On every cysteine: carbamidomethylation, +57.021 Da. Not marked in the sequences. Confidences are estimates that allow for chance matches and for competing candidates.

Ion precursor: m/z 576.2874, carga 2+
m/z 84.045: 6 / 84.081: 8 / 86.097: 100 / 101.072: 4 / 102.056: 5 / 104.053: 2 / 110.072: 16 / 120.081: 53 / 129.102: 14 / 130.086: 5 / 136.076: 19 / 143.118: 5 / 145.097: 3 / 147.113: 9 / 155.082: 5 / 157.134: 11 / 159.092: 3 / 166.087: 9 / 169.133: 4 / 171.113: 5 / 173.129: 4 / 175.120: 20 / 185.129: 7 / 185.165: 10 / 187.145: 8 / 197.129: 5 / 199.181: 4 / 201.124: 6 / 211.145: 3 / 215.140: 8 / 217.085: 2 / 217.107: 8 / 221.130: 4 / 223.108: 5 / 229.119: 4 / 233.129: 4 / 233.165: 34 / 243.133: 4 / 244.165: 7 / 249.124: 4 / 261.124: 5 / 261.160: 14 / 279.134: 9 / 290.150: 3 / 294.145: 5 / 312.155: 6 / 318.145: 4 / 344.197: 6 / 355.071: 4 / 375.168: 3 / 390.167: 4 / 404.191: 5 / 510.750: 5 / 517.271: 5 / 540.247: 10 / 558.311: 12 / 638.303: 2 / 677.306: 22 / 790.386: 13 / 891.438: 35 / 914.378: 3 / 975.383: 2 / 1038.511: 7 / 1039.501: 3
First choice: IFTLCLNDR
Match confidence: probable, 90%
Formula: C50H82N14O15S
Mass error: -17.6 ppm
Bonds covered: 8 of 8
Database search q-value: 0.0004
Peak labels:
175.120 → y1
290.150 → y2
404.191 → y3
517.271 → y4
677.306 → y5
790.386 → y6
891.438 → y7
1038.511 → y8
261.160 → b2
510.750 → y8-H2O^2+
344.197 → b3-H2O
233.165 → a2
187.145 → int. TL-CO
197.129 → int. TL-H2O
215.140 → int. TL
221.130 → int. FT-CO
249.124 → int. FT
375.168 → int. TLC
86.097 → L/I immonium
120.081 → F immonium

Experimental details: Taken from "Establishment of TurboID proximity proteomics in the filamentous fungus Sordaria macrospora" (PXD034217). Sample from Sordaria macrospora. Experimental condition: material: mycelium; medium: Sordaria Westergaard's medium with 50 nM biotin and 40 mg/L arginine; time: 4 days growth; treatment: biotin boost 10 µM, 30 min; extract: biotin affinity purification (Strep-Tactin). Enzymatic digestion was performed using trypsin. The spectra were recorded on Q Exactive HF. Note that fragments of known charge are reported as if singly charged.